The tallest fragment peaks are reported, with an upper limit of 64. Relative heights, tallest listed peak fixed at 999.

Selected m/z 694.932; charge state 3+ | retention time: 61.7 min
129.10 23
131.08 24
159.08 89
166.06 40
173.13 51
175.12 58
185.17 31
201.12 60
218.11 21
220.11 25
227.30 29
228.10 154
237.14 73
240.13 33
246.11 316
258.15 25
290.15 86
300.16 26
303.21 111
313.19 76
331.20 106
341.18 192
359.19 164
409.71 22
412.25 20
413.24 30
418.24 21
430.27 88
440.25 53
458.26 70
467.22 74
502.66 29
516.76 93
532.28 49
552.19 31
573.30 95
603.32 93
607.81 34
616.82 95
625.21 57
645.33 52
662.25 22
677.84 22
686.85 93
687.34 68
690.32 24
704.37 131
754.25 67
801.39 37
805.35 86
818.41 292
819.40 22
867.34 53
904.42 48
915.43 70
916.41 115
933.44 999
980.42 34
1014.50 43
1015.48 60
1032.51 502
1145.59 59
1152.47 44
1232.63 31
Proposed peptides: {"VHKEC[Trioxidation]C[Methylthio]HGDLLEC[Methylthio]ADDR": "low"}
Explained peaks: 175.12 -> y1; 237.14 -> b2; 290.15 -> y2; 552.19 -> b9++; 625.21 -> y5; 754.25 -> y6; 867.34 -> y7; 980.42 -> y8; 1152.47 -> y10

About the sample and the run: Species of origin: Arabidopsis thaliana. Experimental condition: strain: Col-0; material: seedlings, 7-day-old; extract: streptavidin pull-down of biotinylated proteins, on-bead trypsin digest. Digested with trypsin. Data were collected with HCD fragmentation on Orbitrap Exploris 480.